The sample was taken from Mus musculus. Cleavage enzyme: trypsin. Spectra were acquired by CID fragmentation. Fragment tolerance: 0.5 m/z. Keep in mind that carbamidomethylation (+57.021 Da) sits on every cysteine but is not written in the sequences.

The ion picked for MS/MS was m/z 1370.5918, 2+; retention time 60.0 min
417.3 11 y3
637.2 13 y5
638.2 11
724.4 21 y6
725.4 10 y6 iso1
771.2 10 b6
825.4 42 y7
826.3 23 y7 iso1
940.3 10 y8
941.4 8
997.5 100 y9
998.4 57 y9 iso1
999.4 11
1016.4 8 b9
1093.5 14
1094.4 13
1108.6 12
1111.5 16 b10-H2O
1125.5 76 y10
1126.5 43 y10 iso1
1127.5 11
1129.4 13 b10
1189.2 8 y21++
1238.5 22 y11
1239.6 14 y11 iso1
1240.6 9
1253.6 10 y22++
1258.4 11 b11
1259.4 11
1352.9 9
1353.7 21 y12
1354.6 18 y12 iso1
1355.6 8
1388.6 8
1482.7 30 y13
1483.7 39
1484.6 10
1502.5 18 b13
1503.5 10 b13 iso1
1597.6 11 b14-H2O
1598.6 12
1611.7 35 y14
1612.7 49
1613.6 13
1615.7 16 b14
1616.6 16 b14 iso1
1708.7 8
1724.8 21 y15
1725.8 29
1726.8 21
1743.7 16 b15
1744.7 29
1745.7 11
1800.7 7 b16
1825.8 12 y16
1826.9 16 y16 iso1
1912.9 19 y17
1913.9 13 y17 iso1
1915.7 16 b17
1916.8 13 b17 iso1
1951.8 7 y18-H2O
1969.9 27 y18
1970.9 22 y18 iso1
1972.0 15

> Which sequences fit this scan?
AYEEDYGSTLEEDIQGDTSGYLER - high, 99%